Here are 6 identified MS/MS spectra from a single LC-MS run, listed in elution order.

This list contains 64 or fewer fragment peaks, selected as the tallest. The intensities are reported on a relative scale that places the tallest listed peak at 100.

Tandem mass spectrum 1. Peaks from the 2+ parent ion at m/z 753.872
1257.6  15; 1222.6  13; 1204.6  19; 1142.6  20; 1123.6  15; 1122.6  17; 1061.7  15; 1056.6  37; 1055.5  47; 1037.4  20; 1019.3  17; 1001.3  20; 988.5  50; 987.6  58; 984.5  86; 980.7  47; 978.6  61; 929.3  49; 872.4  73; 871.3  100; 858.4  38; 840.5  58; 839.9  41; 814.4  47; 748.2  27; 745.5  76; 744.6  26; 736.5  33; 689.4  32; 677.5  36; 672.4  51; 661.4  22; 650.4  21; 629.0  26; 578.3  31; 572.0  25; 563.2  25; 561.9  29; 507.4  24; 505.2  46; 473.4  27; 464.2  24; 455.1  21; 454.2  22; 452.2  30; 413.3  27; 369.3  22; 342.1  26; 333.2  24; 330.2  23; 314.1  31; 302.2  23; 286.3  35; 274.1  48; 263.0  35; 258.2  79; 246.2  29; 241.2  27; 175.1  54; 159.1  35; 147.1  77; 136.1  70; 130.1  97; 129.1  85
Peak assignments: 147.1 (y1 +K); 464.2 (y4 +CTI); 578.3 (y5 +N); 677.5 (y6 +V); 814.4 (y7 +H); 871.3 (y8 +G); 984.5 (y9 +L); 1055.5 (y10 +A); 1142.6 (y11 +S); 572.0 (y11²⁺); 629.0 (y12²⁺ +N); 672.4 (y13²⁺ +S); 452.2 (b4); 929.3 (b9); 129.1 (y1-H2O); 505.2 (b5-H2O); 1056.6 (y10 isotope)
Candidate sequences:
1. YSNSALGHVNCTIK: 90%

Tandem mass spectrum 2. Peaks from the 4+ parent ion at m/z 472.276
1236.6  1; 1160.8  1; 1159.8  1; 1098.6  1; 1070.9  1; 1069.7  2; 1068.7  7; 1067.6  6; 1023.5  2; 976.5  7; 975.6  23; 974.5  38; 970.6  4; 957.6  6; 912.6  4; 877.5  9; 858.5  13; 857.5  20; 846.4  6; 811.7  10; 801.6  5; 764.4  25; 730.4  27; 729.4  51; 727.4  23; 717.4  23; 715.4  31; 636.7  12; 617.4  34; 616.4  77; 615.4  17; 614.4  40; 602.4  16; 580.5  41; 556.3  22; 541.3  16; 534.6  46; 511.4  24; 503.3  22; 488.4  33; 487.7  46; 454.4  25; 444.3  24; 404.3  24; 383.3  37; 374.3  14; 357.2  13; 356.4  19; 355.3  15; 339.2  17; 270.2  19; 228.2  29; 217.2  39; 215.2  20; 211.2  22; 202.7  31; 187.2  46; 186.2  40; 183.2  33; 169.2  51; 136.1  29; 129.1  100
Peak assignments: 764.4 (y6); 877.5 (y7 +L); 974.5 (y8 +P); 487.7 (y8²⁺); 1159.8 (y10 +GK); 580.5 (y10²⁺); 270.2 (b2 +RL); 383.3 (b3 +I); 454.4 (b4 +A); 511.4 (b5 +G); 614.4 (b6 +C); 727.4 (b7 +I); 912.6 (b9 +GK); 957.6 (y8-NH3); 355.3 (a3); 129.1 (a1 or y1-H2O); 615.4 (b6 isotope); 975.6 (y8 isotope)
Candidate sequences:
1. RLIAGCIGKPLGEQFRK: 90%

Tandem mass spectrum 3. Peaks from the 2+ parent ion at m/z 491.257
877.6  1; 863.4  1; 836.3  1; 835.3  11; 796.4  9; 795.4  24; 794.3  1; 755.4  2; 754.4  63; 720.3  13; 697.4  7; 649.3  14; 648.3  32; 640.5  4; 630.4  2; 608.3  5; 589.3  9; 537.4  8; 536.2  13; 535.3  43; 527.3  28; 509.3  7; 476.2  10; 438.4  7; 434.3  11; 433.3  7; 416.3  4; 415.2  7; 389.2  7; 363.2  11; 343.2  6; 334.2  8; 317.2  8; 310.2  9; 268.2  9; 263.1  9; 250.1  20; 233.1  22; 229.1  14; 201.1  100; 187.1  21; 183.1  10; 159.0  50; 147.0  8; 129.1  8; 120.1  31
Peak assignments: 147.0 (y1 +K); 250.1 (y2 +C); 363.2 (y3 +I); 434.3 (y4 +A); 535.3 (y5 +T); 268.2 (y5²⁺); 648.3 (y6 +I); 795.4 (y7 +F); 187.1 (b2 +DA); 334.2 (b3 +F); 835.3 (b8); 129.1 (y1-H2O); 233.1 (y2-NH3); 630.4 (y6-H2O); 389.2 (y7-H2O²⁺); 159.0 (a2); 120.1 (imm. F); 536.2 (y5 isotope); 649.3 (y6 isotope); 796.4 (y7 isotope); 836.3 (b8 isotope)
Candidate sequences:
1. DAFITAICK: 90%

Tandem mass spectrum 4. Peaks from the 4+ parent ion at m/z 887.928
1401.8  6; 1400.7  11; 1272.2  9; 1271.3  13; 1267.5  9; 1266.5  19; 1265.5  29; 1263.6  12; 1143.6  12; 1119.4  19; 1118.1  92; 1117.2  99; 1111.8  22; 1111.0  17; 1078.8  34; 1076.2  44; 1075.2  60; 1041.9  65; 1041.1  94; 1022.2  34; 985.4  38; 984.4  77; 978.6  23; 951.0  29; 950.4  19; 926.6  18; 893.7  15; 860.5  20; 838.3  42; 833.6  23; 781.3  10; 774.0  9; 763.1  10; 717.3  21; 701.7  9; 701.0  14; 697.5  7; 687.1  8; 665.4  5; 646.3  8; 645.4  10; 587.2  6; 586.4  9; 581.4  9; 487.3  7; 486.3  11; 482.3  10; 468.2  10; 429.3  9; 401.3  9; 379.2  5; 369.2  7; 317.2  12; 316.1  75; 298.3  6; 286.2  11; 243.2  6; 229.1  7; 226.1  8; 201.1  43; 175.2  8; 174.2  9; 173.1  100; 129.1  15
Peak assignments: 379.2 (y3 +FGR); 482.3 (y4 +C); 645.4 (y5 +Y); 860.5 (y7 +NT); 1265.5 (y10 +FEE); 697.5 (y11²⁺ +K); 833.6 (y14²⁺ +SAN); 926.6 (y16²⁺ +AD); 1075.2 (y19²⁺ +PSL); 717.3 (y19³⁺); 1143.6 (y20²⁺ +H); 1271.3 (y23²⁺ +GVV); 893.7 (y24³⁺ +H); 984.4 (y27³⁺ +TGN); 1041.1 (y29³⁺ +GL); 1117.2 (y31³⁺ +DL); 201.1 (b2 +TV); 316.1 (b3 +D); 429.3 (b4 +L); 486.3 (b5 +G); 1263.6 (b13); 1400.7 (b14 +H); 701.0 (b14²⁺); 468.2 (b5-H2O); 581.4 (b6-H2O); 173.1 (a2); 401.3 (a4); 1078.8 (b22²⁺ or y30³⁺); 1266.5 (y10 isotope); 1401.8 (b14 isotope)
Candidate sequences:
1. TVDLGLTGNHGVVHPSLADSANKFEENTYCFGR: 90%

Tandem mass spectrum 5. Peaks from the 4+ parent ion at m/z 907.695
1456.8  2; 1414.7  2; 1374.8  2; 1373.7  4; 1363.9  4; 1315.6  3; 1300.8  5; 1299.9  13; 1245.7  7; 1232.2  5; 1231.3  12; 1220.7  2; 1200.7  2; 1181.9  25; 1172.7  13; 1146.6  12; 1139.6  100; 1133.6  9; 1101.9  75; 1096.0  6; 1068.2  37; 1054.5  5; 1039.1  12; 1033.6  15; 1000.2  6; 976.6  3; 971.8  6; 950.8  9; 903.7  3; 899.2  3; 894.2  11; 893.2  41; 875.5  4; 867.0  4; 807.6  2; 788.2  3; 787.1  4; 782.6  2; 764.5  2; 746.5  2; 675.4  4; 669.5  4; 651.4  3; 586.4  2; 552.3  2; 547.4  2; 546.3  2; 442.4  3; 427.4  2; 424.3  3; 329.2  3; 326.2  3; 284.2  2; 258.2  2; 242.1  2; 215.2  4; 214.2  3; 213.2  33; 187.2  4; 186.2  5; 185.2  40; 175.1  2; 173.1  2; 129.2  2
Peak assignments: 175.1 (y1 +R); 675.4 (y5); 875.5 (y7 +SL); 893.2 (y15²⁺); 950.8 (y16²⁺ +D); 1000.2 (y17²⁺ +V); 1181.9 (y20²⁺ +SFE); 1231.3 (y21²⁺ +V); 1299.9 (y22²⁺ +H); 1363.9 (y23²⁺ +Q); 1456.8 (y24²⁺ +W); 1039.1 (y26³⁺ +SD); 1068.2 (y27³⁺ +S); 1101.9 (y28³⁺ +T); 213.2 (b2 +IV); 326.2 (b3 +I); 427.4 (b4 +T); 1220.7 (b21²⁺); 185.2 (a2); 1133.6 (y29-H2O³⁺ or y29-NH3³⁺); 1139.6 (y29³⁺ or a10); 1172.7 (y20-H2O²⁺ or y30³⁺)
Candidate sequences:
1. IVITSSDWQHVSFEVDPTRLEPSESLEENQR: 98%
Formula: C157H243N43O56 | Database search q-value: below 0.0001

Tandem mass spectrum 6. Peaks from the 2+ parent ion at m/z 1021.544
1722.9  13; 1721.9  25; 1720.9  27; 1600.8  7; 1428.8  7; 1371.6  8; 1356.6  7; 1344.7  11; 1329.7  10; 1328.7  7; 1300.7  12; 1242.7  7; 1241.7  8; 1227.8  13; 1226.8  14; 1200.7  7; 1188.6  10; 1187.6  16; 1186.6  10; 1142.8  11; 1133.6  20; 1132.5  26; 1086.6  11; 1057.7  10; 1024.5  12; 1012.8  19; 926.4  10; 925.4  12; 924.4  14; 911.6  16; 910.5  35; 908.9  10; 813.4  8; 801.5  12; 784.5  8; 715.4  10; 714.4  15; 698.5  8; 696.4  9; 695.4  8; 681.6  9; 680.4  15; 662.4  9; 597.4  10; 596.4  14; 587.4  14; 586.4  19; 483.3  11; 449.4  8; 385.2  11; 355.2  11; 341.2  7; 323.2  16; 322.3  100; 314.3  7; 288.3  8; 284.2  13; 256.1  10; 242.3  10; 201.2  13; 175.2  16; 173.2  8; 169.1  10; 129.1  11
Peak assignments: 175.2 (y1 +R); 322.3 (y2 +F); 801.5 (y7); 1132.5 (y10 +MIS); 1344.7 (y12 +PD); 385.2 (b3 +LRD); 698.5 (b6 +ILS); 910.5 (b8 +PD); 1241.7 (b11 +MIS); 1720.9 (b16); 784.5 (y7-NH3); 680.4 (b6-H2O); 1024.5 (b9-NH3); 242.3 (a2); 1012.8 (precursor-H2O²⁺); 681.6 (b6-H2O isotope); 911.6 (b8 isotope); 1133.6 (y10 isotope); 1242.7 (b11 isotope); 1721.9 (b16 isotope)
Candidate sequences:
1. LRDILSPDMISPPLGDFR: 90%
Formula: C91H148N24O27S | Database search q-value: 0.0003

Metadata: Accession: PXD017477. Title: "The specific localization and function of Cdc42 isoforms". Material from Homo sapiens was analysed. Conditions of this sample: strain: HEK; material: cell lysate; extract: GFP-Trap immunoprecipitation, on-bead trypsin/LysC digest; time: 2 days after transfection. Protein cleavage by trypsin. Recorded with HCD fragmentation (instrument: Orbitrap Fusion). Fragments were measured at unit resolution, so match them within 0.5 m/z.